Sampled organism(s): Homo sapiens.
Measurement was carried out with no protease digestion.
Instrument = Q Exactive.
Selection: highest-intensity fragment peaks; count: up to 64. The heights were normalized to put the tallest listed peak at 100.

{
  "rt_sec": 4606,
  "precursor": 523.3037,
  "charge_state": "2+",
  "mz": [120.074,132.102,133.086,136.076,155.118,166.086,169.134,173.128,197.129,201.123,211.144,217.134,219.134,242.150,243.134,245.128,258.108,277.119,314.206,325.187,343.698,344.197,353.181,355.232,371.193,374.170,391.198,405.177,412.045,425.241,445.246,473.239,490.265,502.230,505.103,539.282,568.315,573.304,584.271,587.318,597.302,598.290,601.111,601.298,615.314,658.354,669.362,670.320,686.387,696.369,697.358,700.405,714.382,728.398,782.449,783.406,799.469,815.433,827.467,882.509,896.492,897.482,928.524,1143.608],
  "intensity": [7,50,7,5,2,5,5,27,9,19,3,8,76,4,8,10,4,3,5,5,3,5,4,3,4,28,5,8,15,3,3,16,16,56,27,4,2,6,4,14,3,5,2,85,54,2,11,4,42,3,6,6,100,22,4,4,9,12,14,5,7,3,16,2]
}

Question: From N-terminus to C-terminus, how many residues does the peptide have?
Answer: 9 residues long.

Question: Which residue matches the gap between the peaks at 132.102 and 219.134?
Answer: The distance between the peaks is 87.032, which fits the residue mass of serine (S), 87.032.

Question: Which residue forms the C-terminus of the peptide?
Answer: The residue is leucine or isoleucine (L/I).

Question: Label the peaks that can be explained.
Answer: 714.38 b6, 601.30 b5, 219.13 y2, 502.23 internal PFEQ, 615.31 internal PFEQI, 132.10 y1, 686.39 a6, 374.17 internal PFE, 728.40 internal PFEQIL, 201.12 y2-H2O, 473.24 b4, 827.47 b7, 245.13 internal PF, 197.13 b2, 799.47 a7, 217.13 internal PF-CO, 405.18 internal FEQ, 896.49 b8-H2O, 573.30 a5, 697.36 b6-NH3, 314.21 y3-H2O, 344.20 b3, 169.13 a2, 371.19 internal EQI, 584.27 b5-NH3, 242.15 internal QI, 258.11 internal EQ, 353.18 internal EQI-H2O, 696.37 b6-H2O, 277.12 internal FE, 445.25 a4, 355.23 internal QIL

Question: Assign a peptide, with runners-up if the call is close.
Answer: VPFEQILSL
Assignment confidence: 0.99